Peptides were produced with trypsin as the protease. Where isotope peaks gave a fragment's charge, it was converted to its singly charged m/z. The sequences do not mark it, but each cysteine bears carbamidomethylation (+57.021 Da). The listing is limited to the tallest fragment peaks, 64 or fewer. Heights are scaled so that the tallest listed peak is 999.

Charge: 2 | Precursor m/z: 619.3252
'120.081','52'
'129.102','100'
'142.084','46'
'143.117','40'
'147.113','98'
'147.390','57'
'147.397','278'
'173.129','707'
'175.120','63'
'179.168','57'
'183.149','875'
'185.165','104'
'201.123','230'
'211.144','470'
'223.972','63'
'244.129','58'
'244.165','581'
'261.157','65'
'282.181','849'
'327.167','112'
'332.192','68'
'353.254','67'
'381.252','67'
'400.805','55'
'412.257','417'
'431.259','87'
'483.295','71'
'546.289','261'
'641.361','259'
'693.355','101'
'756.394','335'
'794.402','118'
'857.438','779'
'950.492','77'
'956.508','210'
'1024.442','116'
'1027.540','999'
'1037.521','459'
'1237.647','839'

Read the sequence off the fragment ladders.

The precursor at m/z 619.3252, charge 2+, has a neutral mass of 1236.636 Da.

y-ion ladder, read starting at the C-terminus, from H2O plus a proton (19.018):
y1 147.113: +128.095 = K
y2 261.157: +114.044 = N
y3 332.192: +71.035 = A
y4 431.259: +99.067 = V
y5 546.289: +115.030 = a mass that would fit D
y6 693.355: +147.066 = F
y7 794.402: +101.047 = T
y(n) 950.492: +156.090 = perhaps R, or G + V (order unknown)
y(n) 1037.521: +87.029 = S
Last y ion to MH+: 200.12 = perhaps L/I + S, or T + V (order unknown)

Reading, N- to C-terminus: (200.12 Da)S(156.090 Da)TF(115.030 Da)VANK (unresolved stretches are given as masses).

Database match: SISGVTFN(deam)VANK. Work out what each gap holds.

Gap 200.12 -> SI (200.116)
Gap 156.090 -> GV (156.090)
Gap 115.030 -> N(deam) (115.027)
Peptide mass: 1236.635 Da (calculated).

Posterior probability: 98%
Annotation: {"120.081": "Imm-F", "129.102": "y1-18", "147.113": "y1", "173.129": "a2", "201.123": "b2", "244.129": "y2-17", "261.157": "y2", "327.167": "b4-18", "332.192": "y3", "431.259": "y4", "546.289": "y5", "693.355": "y6", "794.402": "y7", "950.492": "y9", "1037.521": "y10", "1237.647": "prec"}